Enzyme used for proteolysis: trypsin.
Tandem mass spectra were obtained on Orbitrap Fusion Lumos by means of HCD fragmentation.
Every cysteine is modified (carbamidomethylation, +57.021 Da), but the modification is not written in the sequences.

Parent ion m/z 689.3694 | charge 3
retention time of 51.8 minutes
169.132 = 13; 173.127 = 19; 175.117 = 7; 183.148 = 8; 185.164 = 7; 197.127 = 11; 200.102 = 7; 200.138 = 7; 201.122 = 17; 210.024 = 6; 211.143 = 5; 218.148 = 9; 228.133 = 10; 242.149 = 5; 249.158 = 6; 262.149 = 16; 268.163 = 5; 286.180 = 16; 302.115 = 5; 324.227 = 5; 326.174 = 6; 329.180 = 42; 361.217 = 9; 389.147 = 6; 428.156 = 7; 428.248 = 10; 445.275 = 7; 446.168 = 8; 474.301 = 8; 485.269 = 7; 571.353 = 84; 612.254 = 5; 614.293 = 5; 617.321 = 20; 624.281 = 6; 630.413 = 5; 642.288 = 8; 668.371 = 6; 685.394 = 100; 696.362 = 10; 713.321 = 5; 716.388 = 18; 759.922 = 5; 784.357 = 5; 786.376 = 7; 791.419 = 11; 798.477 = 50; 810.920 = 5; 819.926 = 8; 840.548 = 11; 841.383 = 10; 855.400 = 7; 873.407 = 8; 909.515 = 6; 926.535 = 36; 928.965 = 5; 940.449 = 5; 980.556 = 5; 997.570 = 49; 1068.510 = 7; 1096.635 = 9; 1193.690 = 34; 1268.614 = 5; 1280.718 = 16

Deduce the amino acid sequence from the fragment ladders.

A neutral mass of 2065.086 Da follows from the precursor at m/z 689.3694 with charge 3+.

Reading the y ions from the C-terminus, with water plus a proton (19.018) as the start:
y1 175.117: +156.099 = R
y2 262.149: +87.032 = S
y3 361.217: +99.068 = V
y4 474.301: +113.084 = L/I
y5 571.353: +97.052 = P
y6 685.394: +114.041 = N
y7 798.477: +113.083 = L/I
y8 926.535: +128.058 = Q
y9 997.570: +71.035 = A
y10 1096.635: +99.065 = V
y11 1193.690: +97.055 = P
y12 1280.718: +87.028 = S
Delta (MH+ - last y): 785.38 = a gap (residues unknown)

b series, reading in from the N-terminus, initial value a proton (1.007):
b2 201.122: +200.115 = a gap that could be L/I + S, or T + V
b3 329.180: +128.058 = Q
b4 428.248: +99.068 = V
b5 485.269: +57.021 = G
b ion 786.376: +301.107 = a gap that could be D + W
b ion 873.407: +87.031 = S
b ion 1268.614: +395.207 = a gap (residues unknown)

From these steps alone: [200.115 Da]QVG[301.107 Da]SPVAQLNPLVSR. Read L as L or I.

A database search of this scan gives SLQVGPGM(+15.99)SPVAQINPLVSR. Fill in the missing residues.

200.115: SL, 200.116 by calculation
301.107: PGM(+15.99), 301.110 by calculation
Its calculated mass is 2065.099 Da, and the precursor gives 2065.086.

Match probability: 99%
Peaks accounted for: y6 = 685.394, y5 = 571.353, y7 = 798.477, y9 = 997.570, b3 = 329.180, y8 = 926.535, y11 = 1193.690, a2 = 173.127, b2 = 201.122, y2 = 262.149, y5^2 = 286.180, y12 = 1280.718, int PV-CO = 169.132, int PV = 197.127, y15^2 = 791.419, int QV = 228.133, b4 = 428.248, y3 = 361.217, y10 = 1096.635, int PL-CO = 183.148, b9 = 873.407, y16^2 = 819.926, y4 = 474.301, y1 = 175.117, int AQ = 200.102, b8 = 786.376, b9-H2O = 855.400, b5 = 485.269, int QV-CO = 200.138, y8-NH3 = 909.515, int PGM(+15.99)S = 389.147, y6-NH3 = 668.371, y16-H2O^2 = 810.920, int PGM(+15.99) = 302.115, int PL = 211.143, int PVA = 268.163, int LQ = 242.149, b13 = 1268.614